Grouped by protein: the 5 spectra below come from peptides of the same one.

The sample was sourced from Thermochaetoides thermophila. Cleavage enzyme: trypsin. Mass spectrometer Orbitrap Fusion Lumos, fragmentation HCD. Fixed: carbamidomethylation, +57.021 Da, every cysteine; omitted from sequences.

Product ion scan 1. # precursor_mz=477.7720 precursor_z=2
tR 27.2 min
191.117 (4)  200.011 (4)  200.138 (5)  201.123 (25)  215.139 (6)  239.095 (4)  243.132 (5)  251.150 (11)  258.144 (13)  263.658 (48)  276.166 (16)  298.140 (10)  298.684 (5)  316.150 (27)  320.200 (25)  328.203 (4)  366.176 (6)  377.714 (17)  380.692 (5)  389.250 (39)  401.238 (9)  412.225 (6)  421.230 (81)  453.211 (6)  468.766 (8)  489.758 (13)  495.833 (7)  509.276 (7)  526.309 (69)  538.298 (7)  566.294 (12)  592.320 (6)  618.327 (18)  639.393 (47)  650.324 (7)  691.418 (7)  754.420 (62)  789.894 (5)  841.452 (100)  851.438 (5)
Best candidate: ISDIHITR
Assignment confidence: 99%
Assignments:
191.117 (4) [?]  200.011 (4) [?]  200.138 (5) [?]  201.123 (25) [b2]  215.139 (6) [internal IT]  239.095 (4) [?]  243.132 (5) [?]  251.150 (11) [internal IH]  258.144 (13) [?]  263.658 (48) [y4++]  276.166 (16) [y2]  298.140 (10) [b3-H2O]  298.684 (5) [?]  316.150 (27) [b3]  320.200 (25) [y5++]  328.203 (4) [?]  366.176 (6) [internal DIH]  377.714 (17) [y6++]  380.692 (5) [?]  389.250 (39) [y3]  401.238 (9) [?]  412.225 (6) [y7-H2O++]  421.230 (81) [y7++]  453.211 (6) [internal SDIH]  468.766 (8) [precursor-H2O++]  489.758 (13) [?]  495.833 (7) [?]  509.276 (7) [?]  526.309 (69) [y4]  538.298 (7) [a5]  566.294 (12) [b5]  592.320 (6) [?]  618.327 (18) [?]  639.393 (47) [y5]  650.324 (7) [?]  691.418 (7) [?]  754.420 (62) [y6]  789.894 (5) [?]  841.452 (100) [y7]  851.438 (5) [?]

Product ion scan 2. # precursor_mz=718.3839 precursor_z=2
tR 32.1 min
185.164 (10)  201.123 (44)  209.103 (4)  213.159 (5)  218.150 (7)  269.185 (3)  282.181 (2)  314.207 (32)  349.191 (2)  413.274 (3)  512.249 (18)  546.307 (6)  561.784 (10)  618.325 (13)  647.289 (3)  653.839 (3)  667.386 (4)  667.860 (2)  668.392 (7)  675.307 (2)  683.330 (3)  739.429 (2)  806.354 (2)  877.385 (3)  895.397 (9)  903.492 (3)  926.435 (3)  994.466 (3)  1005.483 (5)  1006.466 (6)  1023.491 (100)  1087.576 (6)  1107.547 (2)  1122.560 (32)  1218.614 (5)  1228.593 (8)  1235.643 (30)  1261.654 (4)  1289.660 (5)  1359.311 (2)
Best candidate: TVIVPYREEMAK
Assignment confidence: 99%
Assignments:
185.164 (10) [internal VI-CO]  201.123 (44) [b2]  209.103 (4) [?]  213.159 (5) [internal VI]  218.150 (7) [y2]  269.185 (3) [?]  282.181 (2) [?]  314.207 (32) [b3]  349.191 (2) [y3]  413.274 (3) [b4]  512.249 (18) [y8++]  546.307 (6) [?]  561.784 (10) [y9++]  618.325 (13) [y10++]  647.289 (3) [?]  653.839 (3) [?]  667.386 (4) [?]  667.860 (2) [y11++]  668.392 (7) [?]  675.307 (2) [internal PYREE]  683.330 (3) [?]  739.429 (2) [?]  806.354 (2) [internal PYREEM]  877.385 (3) [?]  895.397 (9) [?]  903.492 (3) [?]  926.435 (3) [y7]  994.466 (3) [?]  1005.483 (5) [y8-H2O]  1006.466 (6) [y8-NH3]  1023.491 (100) [y8]  1087.576 (6) [b9]  1107.547 (2) [?]  1122.560 (32) [y9]  1218.614 (5) [b10]  1228.593 (8) [?]  1235.643 (30) [y10]  1261.654 (4) [a11]  1289.660 (5) [b11]  1359.311 (2) [?]

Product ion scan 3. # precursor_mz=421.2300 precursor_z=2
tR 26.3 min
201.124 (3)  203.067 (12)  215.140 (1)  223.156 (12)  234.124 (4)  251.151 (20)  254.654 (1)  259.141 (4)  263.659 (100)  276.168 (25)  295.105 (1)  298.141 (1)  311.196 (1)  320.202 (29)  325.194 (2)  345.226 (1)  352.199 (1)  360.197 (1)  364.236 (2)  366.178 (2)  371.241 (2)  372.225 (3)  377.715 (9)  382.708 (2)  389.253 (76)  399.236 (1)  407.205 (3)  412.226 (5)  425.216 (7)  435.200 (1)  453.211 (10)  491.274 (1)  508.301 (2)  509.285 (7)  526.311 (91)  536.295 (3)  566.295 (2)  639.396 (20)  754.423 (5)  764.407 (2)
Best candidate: SDIHITR
Assignment confidence: 99%
Assignments:
201.124 (3) [?]  203.067 (12) [b2]  215.140 (1) [internal IT]  223.156 (12) [internal IH-CO]  234.124 (4) [?]  251.151 (20) [internal IH]  254.654 (1) [y4-H2O++]  259.141 (4) [y2-NH3]  263.659 (100) [y4++]  276.168 (25) [y2]  295.105 (1) [?]  298.141 (1) [b3-H2O]  311.196 (1) [y5-H2O++]  320.202 (29) [y5++]  325.194 (2) [?]  345.226 (1) [?]  352.199 (1) [internal HIT]  360.197 (1) [?]  364.236 (2) [internal IHI]  366.178 (2) [internal DIH]  371.241 (2) [y3-H2O]  372.225 (3) [y3-NH3]  377.715 (9) [y6++]  382.708 (2) [?]  389.253 (76) [y3]  399.236 (1) [?]  407.205 (3) [?]  412.226 (5) [precursor-H2O++]  425.216 (7) [a4]  435.200 (1) [b4-H2O]  453.211 (10) [b4]  491.274 (1) [?]  508.301 (2) [y4-H2O]  509.285 (7) [y4-NH3]  526.311 (91) [y4]  536.295 (3) [?]  566.295 (2) [b5]  639.396 (20) [y5]  754.423 (5) [y6]  764.407 (2) [?]

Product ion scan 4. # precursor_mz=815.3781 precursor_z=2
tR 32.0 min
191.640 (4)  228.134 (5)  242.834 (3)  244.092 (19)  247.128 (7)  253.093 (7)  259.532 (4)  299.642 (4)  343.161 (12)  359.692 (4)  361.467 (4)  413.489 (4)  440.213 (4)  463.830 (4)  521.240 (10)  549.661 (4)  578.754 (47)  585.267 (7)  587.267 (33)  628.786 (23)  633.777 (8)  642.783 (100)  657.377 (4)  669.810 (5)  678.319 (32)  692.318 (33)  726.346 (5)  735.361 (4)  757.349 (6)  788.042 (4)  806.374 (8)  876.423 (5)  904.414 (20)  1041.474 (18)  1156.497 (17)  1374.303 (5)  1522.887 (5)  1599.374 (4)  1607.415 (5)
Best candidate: DQVEREFHDQVID
Assignment confidence: 99%
Assignments:
191.640 (4) [?]  228.134 (5) [internal QV]  242.834 (3) [?]  244.092 (19) [b2]  247.128 (7) [y2]  253.093 (7) [internal HD]  259.532 (4) [?]  299.642 (4) [?]  343.161 (12) [b3]  359.692 (4) [?]  361.467 (4) [?]  413.489 (4) [?]  440.213 (4) [?]  463.830 (4) [?]  521.240 (10) [b8++]  549.661 (4) [?]  578.754 (47) [b9++]  585.267 (7) [?]  587.267 (33) [?]  628.786 (23) [?]  633.777 (8) [b10-H2O++]  642.783 (100) [b10++]  657.377 (4) [?]  669.810 (5) [?]  678.319 (32) [?]  692.318 (33) [b11++]  726.346 (5) [y6]  735.361 (4) [?]  757.349 (6) [b6]  788.042 (4) [?]  806.374 (8) [precursor-H2O++]  876.423 (5) [a7]  904.414 (20) [b7]  1041.474 (18) [b8]  1156.497 (17) [b9]  1374.303 (5) [?]  1522.887 (5) [?]  1599.374 (4) [?]  1607.415 (5) [?]

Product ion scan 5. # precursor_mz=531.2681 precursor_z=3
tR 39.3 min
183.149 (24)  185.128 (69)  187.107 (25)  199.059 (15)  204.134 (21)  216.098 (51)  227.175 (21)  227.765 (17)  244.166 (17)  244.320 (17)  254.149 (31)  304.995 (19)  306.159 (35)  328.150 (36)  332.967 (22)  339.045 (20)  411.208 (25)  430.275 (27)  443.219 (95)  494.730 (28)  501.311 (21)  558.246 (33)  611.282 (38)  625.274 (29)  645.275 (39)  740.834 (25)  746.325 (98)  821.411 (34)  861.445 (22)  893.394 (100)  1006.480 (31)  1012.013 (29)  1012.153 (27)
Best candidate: LASVTNLFTSN[Deamidated]HMR
Assignment confidence: 99%
Assignments:
183.149 (24) [?]  185.128 (69) [b2]  187.107 (25) [internal SV]  199.059 (15) [?]  204.134 (21) [?]  216.098 (51) [internal TN]  227.175 (21) [?]  227.765 (17) [?]  244.166 (17) [a3]  244.320 (17) [?]  254.149 (31) [b3-H2O]  304.995 (19) [?]  306.159 (35) [y2]  328.150 (36) [?]  332.967 (22) [?]  339.045 (20) [?]  411.208 (25) [?]  430.275 (27) [?]  443.219 (95) [y3]  494.730 (28) [?]  501.311 (21) [?]  558.246 (33) [y4]  611.282 (38) [y10++]  625.274 (29) [?]  645.275 (39) [y5]  740.834 (25) [?]  746.325 (98) [y6]  821.411 (34) [?]  861.445 (22) [?]  893.394 (100) [y7]  1006.480 (31) [y8]  1012.013 (29) [?]  1012.153 (27) [?]

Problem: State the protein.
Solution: NADH dehydrogenase (Ubiquinone)-like protein (CTHT_0048740, G0SB35, Chaetomium thermophilum).

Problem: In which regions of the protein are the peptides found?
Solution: ISDIHITR (26-33), SDIHITR (27-33), TVIVPYREEMAK (76-87), LASVTNLFTSNHMR (205-218), DQVEREFHDQVID (300-312).

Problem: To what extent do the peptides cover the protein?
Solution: covered=47; length=368 residues; coverage=13%